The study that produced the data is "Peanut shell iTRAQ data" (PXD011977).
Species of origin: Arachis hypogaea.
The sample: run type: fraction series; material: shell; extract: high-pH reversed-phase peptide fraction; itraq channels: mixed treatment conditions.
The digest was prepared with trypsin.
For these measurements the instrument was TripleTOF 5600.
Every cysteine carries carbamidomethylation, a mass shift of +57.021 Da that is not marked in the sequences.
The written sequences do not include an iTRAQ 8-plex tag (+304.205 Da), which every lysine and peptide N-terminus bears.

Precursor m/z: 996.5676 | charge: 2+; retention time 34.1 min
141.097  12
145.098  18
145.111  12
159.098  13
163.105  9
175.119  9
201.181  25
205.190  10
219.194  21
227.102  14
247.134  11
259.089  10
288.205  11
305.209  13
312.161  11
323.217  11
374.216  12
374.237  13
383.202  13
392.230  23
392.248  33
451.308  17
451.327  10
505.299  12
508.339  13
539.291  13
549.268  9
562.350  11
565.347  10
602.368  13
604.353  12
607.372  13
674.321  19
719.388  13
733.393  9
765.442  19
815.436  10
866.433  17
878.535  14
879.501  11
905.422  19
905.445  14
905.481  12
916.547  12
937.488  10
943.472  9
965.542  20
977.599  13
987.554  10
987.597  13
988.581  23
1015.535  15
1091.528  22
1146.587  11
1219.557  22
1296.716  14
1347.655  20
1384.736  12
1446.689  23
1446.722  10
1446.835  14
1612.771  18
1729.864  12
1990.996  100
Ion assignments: y2 (508.34); y7 (1015.54); b1 (392.25); b4 (765.44); b5 (878.54); b6 (977.60); precursor-H2O 2+ (987.55)
Ranking:
- SPLYIVAESYGGK (0.90)
Formula: C78[13C]14H146N20[15N]2O26
Calculated monoisotopic mass: 1991.1189 Da
Precursor mass error: +0.9 ppm
Matched intensity: 12%
Cleavages seen: 5 of 12
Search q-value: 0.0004
Neutral mass: 1991.121 Da